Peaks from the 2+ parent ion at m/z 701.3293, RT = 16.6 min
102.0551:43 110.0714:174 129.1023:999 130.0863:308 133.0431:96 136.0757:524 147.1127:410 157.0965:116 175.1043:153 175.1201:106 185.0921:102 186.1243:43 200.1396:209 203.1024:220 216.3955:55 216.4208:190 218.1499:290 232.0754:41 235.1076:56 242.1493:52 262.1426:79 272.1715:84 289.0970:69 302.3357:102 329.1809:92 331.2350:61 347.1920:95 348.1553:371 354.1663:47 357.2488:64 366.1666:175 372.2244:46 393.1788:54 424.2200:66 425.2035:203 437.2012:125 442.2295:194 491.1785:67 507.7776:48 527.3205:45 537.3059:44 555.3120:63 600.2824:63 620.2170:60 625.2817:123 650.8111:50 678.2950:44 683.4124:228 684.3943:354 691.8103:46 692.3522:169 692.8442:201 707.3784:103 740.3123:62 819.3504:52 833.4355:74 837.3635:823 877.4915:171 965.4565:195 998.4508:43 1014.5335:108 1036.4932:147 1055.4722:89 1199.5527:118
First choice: TTYAKPDYDEAK - high
PTMs: none; Monoisotopic mass: 1400.6460 Da; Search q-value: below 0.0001; Organism: Giardia duodenalis; Observed mass: 1400.644 Da; Order taken from the database: Y8-D9
Fragment matches: 147.1127 (y1), 218.1499 (y2), 347.1920 (y3), 625.2817 (y5), 740.3123 (y6), 837.3635 (y7), 965.4565 (y8), 1036.4932 (y9), 1199.5527 (y10), 600.2824 (y10^2), 650.8111 (y11^2), 203.1024 (b2), 366.1666 (b3), 437.2012 (b4), 1055.4722 (b9), 129.1023 (y1-18), 130.0863 (y1-17), 200.1396 (y2-18), 329.1809 (y3-18), 819.3504 (y7-18), 185.0921 (b2-18), 348.1553 (b3-18), 235.1076 (int(YA)), 491.1785 (int(PDYD)), 620.2170 (int(PDYDE)), 102.0551 (Imm-E), 136.0757 (Imm-Y)

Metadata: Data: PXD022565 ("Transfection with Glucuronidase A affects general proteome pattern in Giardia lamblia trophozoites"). Species sampled: Giardia duodenalis assemblage B. Sample conditions: strain: WBC6; material: trophozoites; genotype: wild type (untransfected); medium: modified TYI-S-33. For digestion, trypsin was used. Spectra were recorded on Q Exactive HF using HCD fragmentation.